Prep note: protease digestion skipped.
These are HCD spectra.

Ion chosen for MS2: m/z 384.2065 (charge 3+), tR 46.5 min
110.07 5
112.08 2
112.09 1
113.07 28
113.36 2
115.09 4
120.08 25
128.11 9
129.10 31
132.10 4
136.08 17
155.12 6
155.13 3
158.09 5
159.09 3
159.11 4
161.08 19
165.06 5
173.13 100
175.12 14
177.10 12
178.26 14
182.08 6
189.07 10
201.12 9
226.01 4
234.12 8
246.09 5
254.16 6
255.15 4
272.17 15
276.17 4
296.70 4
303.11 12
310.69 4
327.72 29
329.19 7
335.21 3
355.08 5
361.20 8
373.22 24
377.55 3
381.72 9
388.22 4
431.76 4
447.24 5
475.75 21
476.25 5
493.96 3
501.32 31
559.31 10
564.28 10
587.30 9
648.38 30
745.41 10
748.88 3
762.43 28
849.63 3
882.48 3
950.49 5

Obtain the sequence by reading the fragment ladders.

Neutral precursor mass: 1149.598 Da, from m/z 384.2065 at charge 3+.

Stepping through the y ions from the C-terminus, beginning from water plus a proton (19.018):
y1 175.12: +156.10 = R
y2 272.17: +97.05 = P
y3 373.22: +101.05 = T
y4 501.32: +128.10 = K
y5 648.38: +147.06 = F
y6 762.43: +114.05 = N
y8 950.49: +188.06 = maybe G + M, or S + T; order not shown
Gap between the last y ion and the whole peptide (MH+): 200.11 = maybe L/I + S, or T + V; order not shown

Partial sequence: [gap 200.11][gap 188.06]NFKTPR.

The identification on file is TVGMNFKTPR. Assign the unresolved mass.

200.11: TV, 200.116 by calculation
188.06: GM, 188.062 by calculation
Peptide mass: 1149.596 Da (calculated).

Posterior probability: 99%
Ions assigned: 175.12 [y1], 272.17 [y2], 373.22 [y3], 501.32 [y4], 648.38 [y5], 762.43 [y6], 381.72 [y6(2+)], 447.24 [y7(2+)], 950.49 [y8], 475.75 [y8(2+)], 201.12 [b2], 158.09 [y1-NH3], 254.16 [y2-H2O], 255.15 [y2-NH3], 745.41 [y6-NH3], 173.13 [a2], 161.08 [internal-GM-CO], 189.07 [internal-GM], 246.09 [internal-MN], 276.17 [internal-FK], 303.11 [internal-GMN], 112.09 [imm R-NH3], 120.08 [imm F]